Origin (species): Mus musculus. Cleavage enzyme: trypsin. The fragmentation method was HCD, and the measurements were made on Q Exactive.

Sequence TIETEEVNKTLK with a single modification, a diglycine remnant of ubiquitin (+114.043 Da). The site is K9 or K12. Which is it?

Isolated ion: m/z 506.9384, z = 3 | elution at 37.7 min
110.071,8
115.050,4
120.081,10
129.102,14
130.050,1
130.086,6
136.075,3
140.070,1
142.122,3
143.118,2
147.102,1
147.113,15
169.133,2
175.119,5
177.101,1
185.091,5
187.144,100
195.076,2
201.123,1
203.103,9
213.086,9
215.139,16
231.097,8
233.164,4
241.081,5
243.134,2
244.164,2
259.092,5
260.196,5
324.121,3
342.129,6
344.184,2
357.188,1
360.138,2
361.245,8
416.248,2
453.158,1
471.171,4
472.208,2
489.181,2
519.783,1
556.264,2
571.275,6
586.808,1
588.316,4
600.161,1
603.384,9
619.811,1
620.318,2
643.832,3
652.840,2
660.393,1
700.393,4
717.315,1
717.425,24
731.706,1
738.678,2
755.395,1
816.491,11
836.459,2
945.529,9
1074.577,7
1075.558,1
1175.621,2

On the basis of y1 at 147.113, y2 at 260.196 and y3 at 361.245, the site that fits is K9, not K12. The modification sits at K9, so the peptide is TIETEEVNK[+114.0429]TLK.

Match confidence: 99%
Assignments: 129.102 [y1-H2O] | 130.086 [y1-NH3] | 147.113 [y1] | 187.144 [a2] | 203.103 [internal ET-CO] | 213.086 [internal ET-H2O] | 215.139 [b2] | 231.097 [internal ET] | 241.081 [internal EE-H2O] | 243.134 [internal IE] | 259.092 [internal EE] | 260.196 [y2] | 342.129 [internal ETE-H2O] | 344.184 [b3] | 357.188 [internal NK[+114.0429]] | 360.138 [internal ETE] | 361.245 [y3] | 489.181 [internal ETEE] | 556.264 [b5-H2O] | 571.275 [b9-NH3 2+] | 588.316 [y9 2+] | 603.384 [y4] | 643.832 [y10-H2O 2+] | 652.840 [y10 2+] | 700.393 [y5-NH3] | 717.425 [y5] | 816.491 [y6] | 945.529 [y7] | 1074.577 [y8] | 1175.621 [y9]